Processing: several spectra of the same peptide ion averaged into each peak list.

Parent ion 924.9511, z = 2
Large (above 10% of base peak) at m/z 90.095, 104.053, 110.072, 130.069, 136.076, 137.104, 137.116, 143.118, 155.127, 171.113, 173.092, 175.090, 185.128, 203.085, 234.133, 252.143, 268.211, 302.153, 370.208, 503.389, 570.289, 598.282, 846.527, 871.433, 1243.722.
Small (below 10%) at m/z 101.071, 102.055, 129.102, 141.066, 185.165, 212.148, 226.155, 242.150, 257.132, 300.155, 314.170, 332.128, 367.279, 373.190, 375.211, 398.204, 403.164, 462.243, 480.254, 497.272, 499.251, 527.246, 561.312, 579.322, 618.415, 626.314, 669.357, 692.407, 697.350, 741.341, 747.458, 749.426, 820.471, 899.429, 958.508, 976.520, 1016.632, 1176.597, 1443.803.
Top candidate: LAAEEQAQR[+10.0083]EAEEQAR[+10.0083]
Est. probability: 60%
Labelled peaks: b(2) 185.13, imm E 102.06, imm Q 101.07

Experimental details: The sample under study is from Escherichia coli. Spectra were acquired by HCD fragmentation.